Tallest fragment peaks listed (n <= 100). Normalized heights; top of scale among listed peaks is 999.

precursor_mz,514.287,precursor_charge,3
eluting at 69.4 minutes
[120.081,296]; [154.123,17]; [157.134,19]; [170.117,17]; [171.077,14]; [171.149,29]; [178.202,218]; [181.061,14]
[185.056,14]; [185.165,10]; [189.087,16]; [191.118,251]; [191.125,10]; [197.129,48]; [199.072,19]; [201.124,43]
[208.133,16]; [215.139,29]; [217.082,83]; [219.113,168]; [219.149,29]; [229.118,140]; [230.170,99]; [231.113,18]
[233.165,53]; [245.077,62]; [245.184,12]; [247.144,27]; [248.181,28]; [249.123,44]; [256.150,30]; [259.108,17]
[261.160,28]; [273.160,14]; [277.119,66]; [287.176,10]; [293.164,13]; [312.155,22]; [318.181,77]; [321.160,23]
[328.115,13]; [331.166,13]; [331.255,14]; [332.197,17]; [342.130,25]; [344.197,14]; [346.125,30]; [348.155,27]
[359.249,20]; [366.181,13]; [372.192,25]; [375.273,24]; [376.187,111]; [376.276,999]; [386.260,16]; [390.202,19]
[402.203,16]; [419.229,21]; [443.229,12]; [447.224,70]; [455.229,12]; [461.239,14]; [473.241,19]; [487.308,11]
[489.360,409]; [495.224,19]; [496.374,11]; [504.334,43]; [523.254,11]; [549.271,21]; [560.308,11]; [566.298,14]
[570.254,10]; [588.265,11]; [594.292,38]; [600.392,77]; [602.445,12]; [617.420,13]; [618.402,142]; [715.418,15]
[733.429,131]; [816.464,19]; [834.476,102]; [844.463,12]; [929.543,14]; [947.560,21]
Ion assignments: 376.28 (y1) | 489.36 (y2) | 245.18 (y2²⁺) | 618.40 (y3) | 733.43 (y4) | 834.48 (y5) | 947.56 (y6) | 219.11 (b2) | 318.18 (b3) | 447.22 (b4) | 594.29 (b5) | 359.25 (y1-NH3) | 600.39 (y3-H2O) | 715.42 (y4-H2O) | 816.46 (y5-H2O) | 929.54 (y6-H2O) | 191.12 (a2) | 419.23 (a4) | 566.30 (a5) | 189.09 (int(TD-CO)) | 197.13 (int(LT-H2O)) | 199.07 (int(TD-H2O)) | 201.12 (int(VE-CO)) | 215.14 (int(LT)) | 217.08 (int(TD)) | 219.15 (int(FV-CO)) | 229.12 (int(VE)) | 233.17 (int(FL-CO)) | 245.08 (int(DE)) | 247.14 (int(FV)) | 249.12 (int(EF-CO)) | 259.11 (int(EF-H2O)) | 261.16 (int(FL)) | 277.12 (int(EF)) | 328.12 (int(TDE-H2O)) | 346.13 (int(TDE)) | 372.19 (int(EFL-H2O)) | 376.19 (int(FVE)) | 390.20 (int(EFL)) | 523.25 (int(FVEF)) | 120.08 (imm(F)) | 230.17 (cleaved tag)
Best candidate: AFVEFLTDEIK(tmt) 99%
Mods: a TMT 6/10/11-plex tag on K11; Formula: C70[13C]4H114N13[15N]O21; Calculated mass: 1539.8388 Da; Species: Mus musculus; Measured neutral mass: 1539.839 Da; Order not shown by the fragments: A1-F2

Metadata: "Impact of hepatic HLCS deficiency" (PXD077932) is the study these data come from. Source species: Mus musculus. Experimental condition: run type: fraction series; material: liver; genotype: Hlcs floxed; time: 24 h fasted; tmt mix: eGFP-injected control and iCre-injected Hlcs liver knockout; fraction: 13. Enzyme: trypsin. The spectra come from Orbitrap Fusion Lumos, and fragmentation was by HCD.